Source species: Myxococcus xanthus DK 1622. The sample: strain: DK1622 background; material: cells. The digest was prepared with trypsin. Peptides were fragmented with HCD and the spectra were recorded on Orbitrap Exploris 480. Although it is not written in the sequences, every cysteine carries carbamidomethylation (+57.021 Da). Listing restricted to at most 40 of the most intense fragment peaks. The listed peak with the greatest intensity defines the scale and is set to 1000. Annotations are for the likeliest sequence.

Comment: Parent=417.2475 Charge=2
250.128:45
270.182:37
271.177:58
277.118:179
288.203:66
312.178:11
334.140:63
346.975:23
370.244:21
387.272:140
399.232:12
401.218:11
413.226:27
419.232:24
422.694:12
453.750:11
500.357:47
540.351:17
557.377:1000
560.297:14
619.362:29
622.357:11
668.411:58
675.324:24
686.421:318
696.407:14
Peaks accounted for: 557.38 = y5 | 686.42 = y6 | 277.12 = b2 | 387.27 = y3 | 288.20 = y2 | 334.14 = b3 | 668.41 = y6-H2O | 271.18 = y2-NH3 | 500.36 = y4 | 270.18 = int GIV | 370.24 = y3-NH3 | 540.35 = y5-NH3
Putative peptide: FEGIVIR
Assignment confidence: 0.99
Elemental formula: C39H64N10O10
Calculated mass: 832.4807 Da
Error: -0.3 ppm
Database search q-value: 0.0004
Protein match: Large ribosomal subunit protein bL19 (rplS, Q1D6I1)
Protein positions: 44-50
Precursor neutral mass: 832.480 Da
Residues whose order the peaks leave open: I6-R7